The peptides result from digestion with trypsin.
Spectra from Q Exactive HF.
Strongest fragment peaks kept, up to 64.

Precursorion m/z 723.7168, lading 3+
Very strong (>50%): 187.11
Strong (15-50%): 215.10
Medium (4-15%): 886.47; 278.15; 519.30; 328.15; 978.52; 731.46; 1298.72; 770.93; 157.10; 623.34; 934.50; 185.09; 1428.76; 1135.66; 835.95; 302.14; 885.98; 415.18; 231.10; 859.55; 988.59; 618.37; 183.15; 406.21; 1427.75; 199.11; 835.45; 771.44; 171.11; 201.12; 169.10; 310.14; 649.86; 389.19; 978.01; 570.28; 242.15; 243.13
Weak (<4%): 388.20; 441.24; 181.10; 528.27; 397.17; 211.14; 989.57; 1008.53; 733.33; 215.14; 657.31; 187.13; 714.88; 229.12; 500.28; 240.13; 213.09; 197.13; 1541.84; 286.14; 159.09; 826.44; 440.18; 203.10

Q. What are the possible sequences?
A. DVSPTELEYFEKLVLQMK - 0.99

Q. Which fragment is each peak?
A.
157.10 → int(SP-CO)
171.11 → int(PT-CO)
181.10 → int(PT-H2O)
185.09 → int(SP)
187.11 → a2
199.11 → int(PT)
203.10 → int(TE-CO)
213.09 → int(TE-H2O)
215.10 → b2
215.14 → int(EL-CO)
231.10 → int(TE)
242.15 → int(LQ)
243.13 → int(EL)
278.15 → y2
286.14 → int(SPT)
302.14 → b3
310.14 → int(PTE-H2O)
328.15 → int(PTE)
388.20 → y3-H2O
389.19 → y3-NH3
406.21 → y3
415.18 → int(SPTE)
440.18 → int(EYF)
441.24 → int(PTEL)
519.30 → y4
570.28 → int(PTELE)
618.37 → y5
623.34 → y15 3+
649.86 → y10 2+
731.46 → y6
770.93 → y12 2+
826.44 → y13-H2O 2+
835.45 → y13 2+
835.95 → y13 2+ iso1
859.55 → y7
885.98 → y14 2+
886.47 → y14 2+ iso1
934.50 → y15 2+
978.01 → y16 2+
978.52 → y16 2+ iso1
988.59 → y8
1135.66 → y9
1298.72 → y10
1427.75 → y11
1428.76 → y11 iso1